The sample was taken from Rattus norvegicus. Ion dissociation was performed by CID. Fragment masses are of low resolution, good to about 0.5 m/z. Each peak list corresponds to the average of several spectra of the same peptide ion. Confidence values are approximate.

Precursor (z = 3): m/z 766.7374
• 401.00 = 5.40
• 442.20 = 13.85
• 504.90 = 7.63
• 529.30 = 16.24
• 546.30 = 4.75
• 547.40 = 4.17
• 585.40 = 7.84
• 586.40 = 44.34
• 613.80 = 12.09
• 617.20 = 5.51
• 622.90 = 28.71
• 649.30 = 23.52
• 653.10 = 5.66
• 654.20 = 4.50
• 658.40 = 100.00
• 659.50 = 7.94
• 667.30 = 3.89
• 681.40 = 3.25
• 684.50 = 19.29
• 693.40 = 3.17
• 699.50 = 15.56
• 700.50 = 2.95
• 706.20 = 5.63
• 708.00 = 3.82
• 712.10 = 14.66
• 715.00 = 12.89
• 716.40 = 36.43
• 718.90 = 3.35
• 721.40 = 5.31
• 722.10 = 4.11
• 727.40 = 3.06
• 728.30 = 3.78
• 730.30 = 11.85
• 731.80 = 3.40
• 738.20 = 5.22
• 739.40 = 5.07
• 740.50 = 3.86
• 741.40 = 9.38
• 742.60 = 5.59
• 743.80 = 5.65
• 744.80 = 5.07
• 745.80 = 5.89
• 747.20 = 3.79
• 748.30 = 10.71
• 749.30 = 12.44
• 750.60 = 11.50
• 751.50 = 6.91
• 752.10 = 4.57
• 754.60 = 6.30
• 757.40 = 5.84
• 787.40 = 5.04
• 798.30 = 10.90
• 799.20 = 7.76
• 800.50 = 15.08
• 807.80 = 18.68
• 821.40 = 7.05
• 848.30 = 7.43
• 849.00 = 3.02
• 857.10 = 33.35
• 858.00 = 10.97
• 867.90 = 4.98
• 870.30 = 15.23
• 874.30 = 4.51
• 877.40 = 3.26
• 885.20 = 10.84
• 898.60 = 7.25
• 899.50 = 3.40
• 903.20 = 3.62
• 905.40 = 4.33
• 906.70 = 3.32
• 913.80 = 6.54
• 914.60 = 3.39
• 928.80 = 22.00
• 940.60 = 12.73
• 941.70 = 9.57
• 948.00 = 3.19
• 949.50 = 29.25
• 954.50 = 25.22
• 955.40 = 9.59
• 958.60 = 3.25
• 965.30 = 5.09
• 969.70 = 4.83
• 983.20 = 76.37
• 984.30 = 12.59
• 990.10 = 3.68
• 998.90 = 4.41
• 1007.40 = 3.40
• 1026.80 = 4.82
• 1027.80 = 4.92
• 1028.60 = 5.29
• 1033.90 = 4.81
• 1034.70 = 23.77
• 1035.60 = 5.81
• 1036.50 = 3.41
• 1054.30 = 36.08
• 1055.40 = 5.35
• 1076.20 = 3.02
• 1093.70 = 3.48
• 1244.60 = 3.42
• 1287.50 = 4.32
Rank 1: DDAVALVDAIAPSDFVLGSPIGR [0.99]
Mods: none
Calculated mass: 2297.1903 Da
Matched intensity: 54%
Taxon: Rattus norvegicus
Order not shown by the fragments: A3-V4, A5-V7, P12-F15, P20-R23
Assignments:
b4	401.00
y4	442.20
y5	529.30
y6	586.40
y12-H2O++	613.80
y12++	622.90
y13-H2O++	649.30
y13++	658.40
y7-H2O	681.40
b7	684.50
y7	699.50
y7 isotope	700.50
y14++	715.00
y15++	750.60
y8	798.30
b16++	800.50
y16++	807.80
b17++	857.10
b9	870.30
b19++	928.80
y19-H2O++	940.60
y19++	949.50
b10	983.20
b10 isotope	984.30
y21++	1034.70
y12	1244.60